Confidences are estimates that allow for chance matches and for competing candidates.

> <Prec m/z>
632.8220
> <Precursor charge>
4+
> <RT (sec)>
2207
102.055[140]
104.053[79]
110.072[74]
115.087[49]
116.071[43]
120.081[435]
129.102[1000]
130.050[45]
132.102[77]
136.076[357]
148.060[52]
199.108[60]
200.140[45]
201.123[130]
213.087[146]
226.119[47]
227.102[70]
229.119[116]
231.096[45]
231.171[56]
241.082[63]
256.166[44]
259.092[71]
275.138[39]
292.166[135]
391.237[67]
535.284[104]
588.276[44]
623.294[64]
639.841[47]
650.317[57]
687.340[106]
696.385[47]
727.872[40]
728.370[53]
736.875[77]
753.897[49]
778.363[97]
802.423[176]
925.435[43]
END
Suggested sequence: YKVEEEFPDLSKHNNHMAKVL [90%]
Mods: none
Explained intensity: 59%
Bonds covered: 9 of 20
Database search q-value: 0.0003
Source protein: creatine kinase (C7ASM1)
Observed mass: 2527.259 Da
What each peak is:
mz,ion
102.055,E immonium
104.053,M immonium
110.072,H immonium
120.081,F immonium
132.102,y1+
136.076,Y immonium
200.140,int(AK)
201.123,int(LS)
213.087,int(PD)
229.119,int(VE)
231.096,int(EE-CO)
231.171,y2+
241.082,int(EE-H2O)
259.092,int(EE)
275.138,b2-NH3+
292.166,b2+
391.237,b3+
535.284,y14+++
639.841,y11++
696.385,y12++
753.897,y13++
778.363,b6+
802.423,y14++
925.435,b7+

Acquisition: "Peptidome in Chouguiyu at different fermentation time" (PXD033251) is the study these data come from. This one is from Siniperca chuatsi. The study profiles the peptidome of Chouguiyu, a traditional fermented mandarin fish, after 0, 4 and 8 days of fermentation, with three samples per time point. It aims to identify ACE inhibitory peptides, their precursor proteins, and the microbes whose proteases may form them. Experimental condition: material: fermented fish (Chouguiyu); treatment: spontaneous fermentation; time: 8 days fermentation; extract: peptide extract (0.01 M HCl, ethanol deproteinised). Enzyme field: none; sample not digested. Instrument used: Q Exactive HF. Fragmentation used: HCD.